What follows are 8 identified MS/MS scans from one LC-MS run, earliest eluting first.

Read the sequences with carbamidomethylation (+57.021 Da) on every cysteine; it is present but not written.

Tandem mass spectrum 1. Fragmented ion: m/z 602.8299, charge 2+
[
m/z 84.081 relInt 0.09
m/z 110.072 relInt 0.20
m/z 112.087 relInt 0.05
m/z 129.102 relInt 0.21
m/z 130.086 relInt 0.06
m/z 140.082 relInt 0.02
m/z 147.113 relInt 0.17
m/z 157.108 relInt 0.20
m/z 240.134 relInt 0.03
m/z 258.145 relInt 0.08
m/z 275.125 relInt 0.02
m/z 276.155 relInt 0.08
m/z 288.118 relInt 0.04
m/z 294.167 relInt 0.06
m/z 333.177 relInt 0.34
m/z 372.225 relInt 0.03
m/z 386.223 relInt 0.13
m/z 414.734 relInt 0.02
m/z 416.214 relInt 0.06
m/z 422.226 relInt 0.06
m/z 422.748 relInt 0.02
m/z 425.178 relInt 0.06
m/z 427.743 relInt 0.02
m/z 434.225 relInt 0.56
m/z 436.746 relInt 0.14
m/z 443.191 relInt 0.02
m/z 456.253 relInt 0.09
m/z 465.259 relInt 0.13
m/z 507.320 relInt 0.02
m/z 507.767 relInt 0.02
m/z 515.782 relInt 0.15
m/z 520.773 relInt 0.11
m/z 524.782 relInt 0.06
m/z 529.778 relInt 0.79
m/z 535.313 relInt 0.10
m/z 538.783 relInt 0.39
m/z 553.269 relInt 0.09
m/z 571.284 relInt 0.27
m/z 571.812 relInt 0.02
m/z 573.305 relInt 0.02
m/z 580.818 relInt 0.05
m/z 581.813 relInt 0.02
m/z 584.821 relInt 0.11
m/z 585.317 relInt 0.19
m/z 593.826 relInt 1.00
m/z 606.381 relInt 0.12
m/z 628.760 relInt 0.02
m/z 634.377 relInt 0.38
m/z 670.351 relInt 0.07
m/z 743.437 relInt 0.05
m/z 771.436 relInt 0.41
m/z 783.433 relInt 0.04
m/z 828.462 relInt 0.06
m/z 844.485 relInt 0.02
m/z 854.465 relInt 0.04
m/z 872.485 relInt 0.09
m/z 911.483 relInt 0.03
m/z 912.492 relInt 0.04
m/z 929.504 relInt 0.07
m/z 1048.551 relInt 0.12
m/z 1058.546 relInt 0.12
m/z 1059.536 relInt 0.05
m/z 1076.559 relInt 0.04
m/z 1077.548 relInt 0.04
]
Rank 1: RHQLVHTGEK [very likely]
Intensity explained: 80%; Bond coverage: 9 of 9; Measured neutral mass: 1203.645 Da; Order not shown by the fragments: none
Assigned peaks: 147.11 [y1+], 276.16 [y2+], 333.18 [y3+], 434.23 [y4+], 571.28 [y5+], 670.35 [y6+], 783.43 [y7+], 456.25 [y8++], 1048.55 [y9+], 524.78 [y9++], 294.17 [b2+], 422.23 [b3+], 535.31 [b4+], 634.38 [b5+], 771.44 [b6+], 386.22 [b6++], 872.49 [b7+], 436.75 [b7++], 929.50 [b8+], 465.26 [b8++], 1058.55 [b9+], 529.78 [b9++], 129.10 [y1-H2O+], 130.09 [y1-NH3+], 258.15 [y2-H2O+], 416.21 [y4-H2O+], 553.27 [y5-H2O+], 427.74 [b7-H2O++], 520.77 [b9-H2O++], 606.38 [a5+], 743.44 [a6+], 844.49 [a7+], 593.83 [prec-H2O++], 288.12 [int. TGE], 425.18 [int. HTGE], 84.08 [imm(K-NH3)], 110.07 [imm(H)], 112.09 [imm(R-NH3)]

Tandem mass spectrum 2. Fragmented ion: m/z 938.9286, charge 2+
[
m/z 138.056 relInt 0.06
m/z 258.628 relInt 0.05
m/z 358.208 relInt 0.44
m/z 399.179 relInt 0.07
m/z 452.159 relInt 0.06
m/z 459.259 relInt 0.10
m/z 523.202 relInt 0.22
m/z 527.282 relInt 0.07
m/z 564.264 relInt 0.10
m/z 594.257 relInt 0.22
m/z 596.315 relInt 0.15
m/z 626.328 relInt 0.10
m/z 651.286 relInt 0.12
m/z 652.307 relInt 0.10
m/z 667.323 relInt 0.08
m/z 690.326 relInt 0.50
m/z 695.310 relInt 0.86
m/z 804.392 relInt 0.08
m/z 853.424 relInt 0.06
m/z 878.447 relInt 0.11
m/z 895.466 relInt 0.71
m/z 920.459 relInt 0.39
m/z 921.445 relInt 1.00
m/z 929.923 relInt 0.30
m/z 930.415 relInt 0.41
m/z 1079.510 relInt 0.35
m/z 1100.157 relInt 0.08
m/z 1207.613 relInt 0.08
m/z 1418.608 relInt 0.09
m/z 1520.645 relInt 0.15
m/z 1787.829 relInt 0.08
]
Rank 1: [-17.0265]-QCPTAEKPEQEHTPNK [very likely]
Intensity explained: 33%; Bond coverage: 6 of 15; Measured neutral mass: 1875.843 Da; Order not shown by the fragments: Q1-E6, P8-E9, Q10-E11, P14-K16
Assigned peaks: 358.21 [y3+], 459.26 [y4+], 596.32 [y5+], 853.42 [y7+], 1079.51 [y9+], 1207.61 [y10+], 1418.61 [b12+], 452.16 [b4-H2O+], 523.20 [b5-H2O+], 929.92 [prec-H2O++], 930.42 [prec-NH3++], 527.28 [int. PTAEK]

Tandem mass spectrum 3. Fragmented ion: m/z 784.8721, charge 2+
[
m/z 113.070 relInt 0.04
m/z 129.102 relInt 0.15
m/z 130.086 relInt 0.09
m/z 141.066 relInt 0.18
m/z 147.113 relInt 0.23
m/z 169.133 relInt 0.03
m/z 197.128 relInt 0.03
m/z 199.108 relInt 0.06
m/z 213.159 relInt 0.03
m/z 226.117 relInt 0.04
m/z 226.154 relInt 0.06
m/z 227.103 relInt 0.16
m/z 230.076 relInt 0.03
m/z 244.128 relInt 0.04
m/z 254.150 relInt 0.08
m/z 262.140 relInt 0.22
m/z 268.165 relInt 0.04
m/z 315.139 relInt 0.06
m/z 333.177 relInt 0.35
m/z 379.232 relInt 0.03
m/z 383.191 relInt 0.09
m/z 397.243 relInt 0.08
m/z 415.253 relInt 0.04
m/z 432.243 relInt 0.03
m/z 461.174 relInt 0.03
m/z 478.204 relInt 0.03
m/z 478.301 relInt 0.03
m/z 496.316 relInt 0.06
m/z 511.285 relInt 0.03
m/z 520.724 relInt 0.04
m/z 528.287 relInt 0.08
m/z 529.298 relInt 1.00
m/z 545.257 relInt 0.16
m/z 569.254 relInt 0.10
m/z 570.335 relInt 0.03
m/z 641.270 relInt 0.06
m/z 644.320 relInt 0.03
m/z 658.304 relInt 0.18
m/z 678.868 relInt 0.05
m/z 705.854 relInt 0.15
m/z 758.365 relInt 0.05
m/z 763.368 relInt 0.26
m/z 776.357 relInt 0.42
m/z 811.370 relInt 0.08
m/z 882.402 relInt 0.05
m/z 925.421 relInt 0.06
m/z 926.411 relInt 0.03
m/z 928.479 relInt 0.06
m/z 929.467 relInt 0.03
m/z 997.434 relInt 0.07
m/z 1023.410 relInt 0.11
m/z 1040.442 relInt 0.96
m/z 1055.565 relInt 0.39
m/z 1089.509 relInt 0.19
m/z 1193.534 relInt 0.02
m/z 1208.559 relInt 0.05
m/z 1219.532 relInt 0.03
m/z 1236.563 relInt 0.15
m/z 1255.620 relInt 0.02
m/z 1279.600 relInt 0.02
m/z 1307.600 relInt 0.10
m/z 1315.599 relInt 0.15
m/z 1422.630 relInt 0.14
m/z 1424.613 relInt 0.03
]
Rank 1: [+43.0058]-DRYYGINDPVADK [near certain]
Intensity explained: 66%; Bond coverage: 11 of 12; Measured neutral mass: 1567.730 Da; Order not shown by the fragments: G5-I6
Assigned peaks: 147.11 [y1+], 262.14 [y2+], 333.18 [y3+], 432.24 [y4+], 529.30 [y5+], 644.32 [y6+], 758.37 [y7+], 928.48 [y9+], 705.85 [y12++], 315.14 [b2+], 478.20 [b3+], 641.27 [b4+], 811.37 [b6+], 925.42 [b7+], 1040.44 [b8+], 520.72 [b8++], 569.25 [b9++], 1236.56 [b10+], 1307.60 [b11+], 1422.63 [b12+], 129.10 [y1-H2O+], 130.09 [y1-NH3+], 244.13 [y2-H2O+], 511.29 [y5-H2O+], 461.17 [b3-NH3+], 1023.41 [b8-NH3+], 1219.53 [b10-NH3+], 1279.60 [a11+], 776.36 [prec-NH3++], 169.13 [int. PV-CO], 197.13 [int. PV], 230.08 [int. ND], 268.17 [int. PVA], 383.19 [int. DPVA]

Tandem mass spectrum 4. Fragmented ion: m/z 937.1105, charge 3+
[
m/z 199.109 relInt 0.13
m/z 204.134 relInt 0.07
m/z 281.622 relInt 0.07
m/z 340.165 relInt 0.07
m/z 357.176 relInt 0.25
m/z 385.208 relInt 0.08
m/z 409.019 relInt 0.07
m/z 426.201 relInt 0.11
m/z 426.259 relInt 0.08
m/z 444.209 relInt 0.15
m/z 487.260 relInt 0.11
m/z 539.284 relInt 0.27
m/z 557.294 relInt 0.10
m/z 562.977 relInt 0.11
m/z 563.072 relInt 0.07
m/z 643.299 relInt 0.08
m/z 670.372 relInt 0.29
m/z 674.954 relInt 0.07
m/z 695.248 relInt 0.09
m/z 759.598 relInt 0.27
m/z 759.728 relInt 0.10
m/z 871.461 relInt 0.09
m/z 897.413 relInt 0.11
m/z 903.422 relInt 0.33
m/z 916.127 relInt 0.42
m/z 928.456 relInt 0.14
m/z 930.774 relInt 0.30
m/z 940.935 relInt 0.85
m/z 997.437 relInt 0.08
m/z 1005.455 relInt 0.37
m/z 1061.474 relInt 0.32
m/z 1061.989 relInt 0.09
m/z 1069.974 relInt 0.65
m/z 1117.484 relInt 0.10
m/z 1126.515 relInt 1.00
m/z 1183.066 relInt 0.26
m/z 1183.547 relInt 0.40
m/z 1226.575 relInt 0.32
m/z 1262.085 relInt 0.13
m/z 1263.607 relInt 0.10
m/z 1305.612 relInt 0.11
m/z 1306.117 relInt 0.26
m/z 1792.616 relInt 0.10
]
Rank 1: TPSASILEEPLTEQNHADCLDSAGPR isolated at M+1 [very likely]
Intensity explained: 67%; Bond coverage: 10 of 25; Measured neutral mass: 2808.310 Da (M+1 peak); Order not shown by the fragments: T1-P2, P10-H16, A17-D21, S22-R26
Assigned peaks: 487.26 [y5+], 1061.47 [y10+], 940.94 [y17++], 1005.46 [y18++], 1069.97 [y19++], 1126.52 [y20++], 1183.07 [y21++], 1226.58 [y22++], 1262.09 [y23++], 1305.61 [y24++], 199.11 [b2+], 357.18 [b4+], 444.21 [b5+], 557.29 [b6+], 670.37 [b7+], 928.46 [b9+], 426.20 [b5-H2O+], 539.28 [b6-H2O+], 930.77 [prec-H2O+++], 1306.12 [y24++ 13C]

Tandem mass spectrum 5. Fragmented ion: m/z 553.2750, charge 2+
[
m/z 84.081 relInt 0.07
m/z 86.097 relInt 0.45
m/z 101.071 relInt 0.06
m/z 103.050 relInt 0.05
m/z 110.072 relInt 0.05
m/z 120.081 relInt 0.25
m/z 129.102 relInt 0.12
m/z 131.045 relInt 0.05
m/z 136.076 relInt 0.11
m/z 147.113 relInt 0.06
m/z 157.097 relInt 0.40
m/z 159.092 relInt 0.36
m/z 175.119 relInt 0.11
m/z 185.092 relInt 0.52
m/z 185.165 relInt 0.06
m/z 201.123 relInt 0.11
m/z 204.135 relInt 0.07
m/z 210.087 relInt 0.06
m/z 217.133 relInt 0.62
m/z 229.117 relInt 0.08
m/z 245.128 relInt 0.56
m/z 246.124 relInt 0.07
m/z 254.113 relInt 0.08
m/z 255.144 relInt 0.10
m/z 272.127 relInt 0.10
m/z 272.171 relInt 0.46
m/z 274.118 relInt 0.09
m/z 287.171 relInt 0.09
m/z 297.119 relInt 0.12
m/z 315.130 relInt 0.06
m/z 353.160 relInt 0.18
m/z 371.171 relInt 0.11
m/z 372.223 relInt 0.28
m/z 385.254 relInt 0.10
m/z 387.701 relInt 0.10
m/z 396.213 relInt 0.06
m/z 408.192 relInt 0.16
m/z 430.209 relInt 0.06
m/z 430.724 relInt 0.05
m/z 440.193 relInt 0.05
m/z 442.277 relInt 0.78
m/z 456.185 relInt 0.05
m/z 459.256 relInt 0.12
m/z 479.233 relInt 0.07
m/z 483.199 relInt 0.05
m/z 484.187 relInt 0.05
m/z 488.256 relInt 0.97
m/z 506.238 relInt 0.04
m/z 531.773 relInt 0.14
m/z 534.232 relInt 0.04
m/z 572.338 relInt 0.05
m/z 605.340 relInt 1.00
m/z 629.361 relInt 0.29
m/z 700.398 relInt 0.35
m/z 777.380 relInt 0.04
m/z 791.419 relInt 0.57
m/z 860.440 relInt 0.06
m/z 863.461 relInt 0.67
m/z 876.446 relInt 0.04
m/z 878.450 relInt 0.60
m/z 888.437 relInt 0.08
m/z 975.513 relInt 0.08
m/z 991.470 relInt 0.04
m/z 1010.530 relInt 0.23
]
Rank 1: [+43.0058]-SPSWYGIPR [near certain]
Intensity explained: 60%; Bond coverage: 8 of 8; Measured neutral mass: 1104.535 Da; Order not shown by the fragments: none
Assigned peaks: 175.12 [y1+], 272.17 [y2+], 385.25 [y3+], 442.28 [y4+], 605.34 [y5+], 791.42 [y6+], 396.21 [y6++], 878.45 [y7+], 975.51 [y8+], 488.26 [y8++], 131.05 [b1+], 315.13 [b3+], 255.14 [y2-NH3+], 387.70 [y6-NH3++], 860.44 [y7-H2O+], 430.72 [y7-H2O++], 210.09 [b2-H2O+], 297.12 [b3-H2O+], 483.20 [b4-H2O+], 103.05 [a1+], 157.10 [int. PS-CO], 185.09 [int. PS], 246.12 [int. SW-CO], 274.12 [int. SW], 353.16 [int. PSW-H2O], 371.17 [int. PSW], 534.23 [int. PSWY], 86.10 [imm(L/I)], 136.08 [imm(Y)], 159.09 [imm(W)]

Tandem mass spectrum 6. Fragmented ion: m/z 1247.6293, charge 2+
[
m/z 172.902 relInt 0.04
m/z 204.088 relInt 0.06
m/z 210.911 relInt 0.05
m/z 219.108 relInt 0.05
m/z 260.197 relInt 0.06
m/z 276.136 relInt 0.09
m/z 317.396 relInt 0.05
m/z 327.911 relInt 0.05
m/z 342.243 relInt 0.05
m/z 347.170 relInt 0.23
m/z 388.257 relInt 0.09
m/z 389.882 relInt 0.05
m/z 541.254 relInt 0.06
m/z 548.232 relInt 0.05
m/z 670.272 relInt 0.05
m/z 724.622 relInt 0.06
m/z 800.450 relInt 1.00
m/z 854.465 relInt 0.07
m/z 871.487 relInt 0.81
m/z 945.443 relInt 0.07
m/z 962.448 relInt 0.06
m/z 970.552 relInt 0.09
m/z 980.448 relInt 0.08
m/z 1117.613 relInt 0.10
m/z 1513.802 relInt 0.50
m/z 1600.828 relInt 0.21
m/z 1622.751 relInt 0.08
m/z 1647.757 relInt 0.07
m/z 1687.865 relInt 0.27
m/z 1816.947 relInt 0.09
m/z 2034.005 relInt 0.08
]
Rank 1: FQALSMQSSPNGQFVAPSDIQLK isolated at M+1 [very likely]
Intensity explained: 82%; Bond coverage: 12 of 22; Measured neutral mass: 2493.244 Da (M+1 peak); Order not shown by the fragments: F1-Q2, S5-Q7, P10-Q13, P17-I20, L22-K23
Assigned peaks: 260.20 [y2+], 388.26 [y3+], 800.45 [y7+], 871.49 [y8+], 970.55 [y9+], 1117.61 [y10+], 1513.80 [y14+], 1600.83 [y15+], 1687.87 [y16+], 2034.01 [y19+], 276.14 [b2+], 347.17 [b3+], 980.45 [b9+], 1622.75 [b15+], 854.47 [y8-NH3+], 962.45 [b9-H2O+]

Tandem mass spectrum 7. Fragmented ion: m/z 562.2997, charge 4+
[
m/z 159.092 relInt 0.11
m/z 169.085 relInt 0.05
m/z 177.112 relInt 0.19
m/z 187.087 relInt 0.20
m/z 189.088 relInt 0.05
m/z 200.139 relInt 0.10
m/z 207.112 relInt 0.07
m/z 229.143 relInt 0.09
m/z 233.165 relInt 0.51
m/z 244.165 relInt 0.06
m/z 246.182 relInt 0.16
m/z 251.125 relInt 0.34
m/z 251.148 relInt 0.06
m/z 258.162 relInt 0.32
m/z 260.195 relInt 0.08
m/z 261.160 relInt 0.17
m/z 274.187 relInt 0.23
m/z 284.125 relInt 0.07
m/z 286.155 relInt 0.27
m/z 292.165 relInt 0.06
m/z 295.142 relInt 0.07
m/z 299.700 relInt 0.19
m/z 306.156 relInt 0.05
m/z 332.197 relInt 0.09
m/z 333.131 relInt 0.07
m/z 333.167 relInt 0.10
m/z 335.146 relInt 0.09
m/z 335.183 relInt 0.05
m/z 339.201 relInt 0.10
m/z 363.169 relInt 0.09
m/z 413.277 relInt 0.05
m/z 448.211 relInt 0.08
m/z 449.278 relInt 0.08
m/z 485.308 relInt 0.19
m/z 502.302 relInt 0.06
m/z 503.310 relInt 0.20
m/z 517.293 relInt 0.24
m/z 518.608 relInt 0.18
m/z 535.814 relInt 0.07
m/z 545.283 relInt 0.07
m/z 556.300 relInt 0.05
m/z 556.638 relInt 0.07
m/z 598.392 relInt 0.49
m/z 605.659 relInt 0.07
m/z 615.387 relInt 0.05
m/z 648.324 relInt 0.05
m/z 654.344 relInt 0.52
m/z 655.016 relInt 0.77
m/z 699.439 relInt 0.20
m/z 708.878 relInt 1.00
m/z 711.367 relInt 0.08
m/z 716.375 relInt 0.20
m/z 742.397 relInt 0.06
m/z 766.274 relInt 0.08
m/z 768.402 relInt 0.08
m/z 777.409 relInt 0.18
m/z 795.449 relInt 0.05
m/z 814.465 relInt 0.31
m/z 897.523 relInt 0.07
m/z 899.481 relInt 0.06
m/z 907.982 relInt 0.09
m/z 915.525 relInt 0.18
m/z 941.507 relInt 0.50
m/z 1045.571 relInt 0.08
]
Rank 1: VWFFLHPSYKPNDLVEVR [near certain]
Intensity explained: 36%; Bond coverage: 9 of 17; Measured neutral mass: 2245.170 Da; Order not shown by the fragments: P7-K10, P11-D13, V15-E16, V17-R18
Assigned peaks: 274.19 [y2+], 502.30 [y4+], 615.39 [y5+], 941.51 [y8+], 708.88 [y12++], 777.41 [y13++], 518.61 [y13+++], 556.30 [y14+++], 654.34 [y16+++], 716.38 [y17+++], 286.16 [b2+], 768.40 [y13-H2O++], 258.16 [a2+], 159.09 [imm(W)], 556.64 [y14+++ 13C]

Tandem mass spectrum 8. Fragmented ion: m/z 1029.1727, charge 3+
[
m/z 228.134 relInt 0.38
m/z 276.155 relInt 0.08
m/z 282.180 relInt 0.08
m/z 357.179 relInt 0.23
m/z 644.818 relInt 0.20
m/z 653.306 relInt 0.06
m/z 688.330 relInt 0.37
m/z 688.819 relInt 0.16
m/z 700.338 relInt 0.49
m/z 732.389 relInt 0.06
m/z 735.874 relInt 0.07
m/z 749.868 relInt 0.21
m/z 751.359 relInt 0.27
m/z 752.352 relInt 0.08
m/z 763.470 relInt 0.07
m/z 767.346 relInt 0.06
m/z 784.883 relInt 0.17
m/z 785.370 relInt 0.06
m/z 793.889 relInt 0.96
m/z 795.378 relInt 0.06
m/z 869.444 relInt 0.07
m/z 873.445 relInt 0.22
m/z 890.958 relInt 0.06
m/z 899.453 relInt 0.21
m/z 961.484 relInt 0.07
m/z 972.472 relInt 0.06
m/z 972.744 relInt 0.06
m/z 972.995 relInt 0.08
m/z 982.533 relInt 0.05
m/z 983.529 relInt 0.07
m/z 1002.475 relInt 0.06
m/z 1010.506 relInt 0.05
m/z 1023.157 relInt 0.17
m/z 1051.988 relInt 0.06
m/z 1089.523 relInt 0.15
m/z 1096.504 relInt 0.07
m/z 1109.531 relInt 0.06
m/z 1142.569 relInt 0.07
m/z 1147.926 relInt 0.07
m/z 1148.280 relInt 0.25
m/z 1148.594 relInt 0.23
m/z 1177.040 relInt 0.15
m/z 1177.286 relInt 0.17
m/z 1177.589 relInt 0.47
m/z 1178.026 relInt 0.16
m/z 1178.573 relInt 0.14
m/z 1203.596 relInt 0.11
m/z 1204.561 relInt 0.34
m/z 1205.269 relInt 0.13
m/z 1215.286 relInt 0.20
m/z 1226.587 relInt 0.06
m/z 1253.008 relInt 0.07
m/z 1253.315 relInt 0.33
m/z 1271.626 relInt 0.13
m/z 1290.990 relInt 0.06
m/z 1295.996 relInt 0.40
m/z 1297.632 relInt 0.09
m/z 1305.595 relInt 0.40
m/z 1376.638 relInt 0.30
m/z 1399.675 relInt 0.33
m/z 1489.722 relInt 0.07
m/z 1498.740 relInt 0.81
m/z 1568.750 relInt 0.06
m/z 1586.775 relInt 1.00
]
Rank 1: FGVSELVHLCEQVPIATDSEGKPWEEK isolated at M+1 [very likely]
Intensity explained: 64%; Bond coverage: 17 of 26; Measured neutral mass: 3084.496 Da (M+1 peak); Order not shown by the fragments: F1-L6, G21-K22, P23-E25, E26-K27
Assigned peaks: 276.16 [y2+], 688.33 [y5+], 873.45 [y7+], 1002.48 [y8+], 1089.52 [y9+], 1204.56 [y10+], 1305.60 [y11+], 653.31 [y11++], 1376.64 [y12+], 688.82 [y12++], 1489.72 [y13+], 1586.78 [y14+], 793.89 [y14++], 1051.99 [y18++], 1177.04 [y20++], 1226.59 [y21++], 732.39 [b7+], 869.44 [b8+], 982.53 [b9+], 1142.57 [b10+], 1271.63 [b11+], 1399.68 [b12+], 700.34 [b12++], 1498.74 [b13+], 749.87 [b13++], 1568.75 [y14-H2O+], 784.88 [y14-H2O++], 785.37 [y14-NH3++], 1023.16 [prec-NH3+++], 228.13 [int. QV], 282.18 [int. PIA], 357.18 [int. EQV], 983.53 [b9+ 13C]

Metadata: The specimen is from Homo sapiens. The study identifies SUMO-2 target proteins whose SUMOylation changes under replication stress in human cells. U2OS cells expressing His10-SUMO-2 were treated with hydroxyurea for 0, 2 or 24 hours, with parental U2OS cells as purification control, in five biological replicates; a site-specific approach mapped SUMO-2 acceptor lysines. Experimental condition: strain: U2OS; treatment: hydroxyurea; time: 24 h; extract: His10-SUMO-2 conjugate purification (denaturing). Digestion of the proteins employed trypsin. The peptide ions were fragmented by HCD.